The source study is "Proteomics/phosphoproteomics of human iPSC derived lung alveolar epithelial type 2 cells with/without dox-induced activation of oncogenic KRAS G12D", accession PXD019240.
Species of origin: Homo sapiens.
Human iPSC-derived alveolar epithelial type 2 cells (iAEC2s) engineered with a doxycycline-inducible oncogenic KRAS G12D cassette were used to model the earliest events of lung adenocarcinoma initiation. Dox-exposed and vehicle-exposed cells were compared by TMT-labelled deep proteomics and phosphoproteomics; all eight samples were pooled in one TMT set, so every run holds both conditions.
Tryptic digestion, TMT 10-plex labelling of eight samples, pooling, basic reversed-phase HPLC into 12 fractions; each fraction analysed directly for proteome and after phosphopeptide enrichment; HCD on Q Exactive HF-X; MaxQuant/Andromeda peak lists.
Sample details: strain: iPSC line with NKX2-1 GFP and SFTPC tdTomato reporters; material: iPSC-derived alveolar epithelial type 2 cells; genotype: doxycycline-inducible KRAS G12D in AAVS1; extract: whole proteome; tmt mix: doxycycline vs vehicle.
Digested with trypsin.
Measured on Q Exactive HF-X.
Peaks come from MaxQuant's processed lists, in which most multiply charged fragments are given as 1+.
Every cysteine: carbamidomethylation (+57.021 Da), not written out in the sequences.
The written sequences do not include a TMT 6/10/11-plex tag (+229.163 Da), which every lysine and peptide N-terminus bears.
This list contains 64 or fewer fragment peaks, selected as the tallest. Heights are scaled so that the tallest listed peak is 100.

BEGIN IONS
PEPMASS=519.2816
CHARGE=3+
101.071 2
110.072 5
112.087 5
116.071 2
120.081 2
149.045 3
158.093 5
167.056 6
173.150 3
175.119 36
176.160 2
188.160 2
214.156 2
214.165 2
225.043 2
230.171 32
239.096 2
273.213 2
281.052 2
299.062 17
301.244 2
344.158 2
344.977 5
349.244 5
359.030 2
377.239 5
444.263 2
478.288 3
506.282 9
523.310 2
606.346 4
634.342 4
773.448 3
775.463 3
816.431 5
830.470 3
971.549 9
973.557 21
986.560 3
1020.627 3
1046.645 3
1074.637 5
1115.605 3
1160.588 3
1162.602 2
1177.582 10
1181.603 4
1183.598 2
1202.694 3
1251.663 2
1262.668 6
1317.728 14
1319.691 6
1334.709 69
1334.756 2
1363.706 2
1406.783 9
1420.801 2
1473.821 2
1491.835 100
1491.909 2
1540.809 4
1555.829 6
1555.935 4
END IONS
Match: FEQM[Oxidation]KQDR
Reliability: very strong
Modifications: oxidation on M4; Matched intensity: 30%; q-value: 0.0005; Order not shown by the fragments: K5-D7
Ions assigned: 175.119: y1 | 230.171: intact tag | 1317.728: b7-CH4SO | 506.282: b2 | 1555.829: p | 1074.637: b5-CH4SO | 158.093: y1-NH3 | 112.087: immonium R-NH3 | 377.239: b1 | 349.244: a1 | 606.346: a3 | 634.342: b3 | 986.560: y6-CH4SO | 775.463: y4 | 1202.694: b6-CH4SO | 1115.605: y7-CH4SO | 478.288: a2 | 1363.706: b7-H2O | 101.071: immonium Q | 120.081: immonium F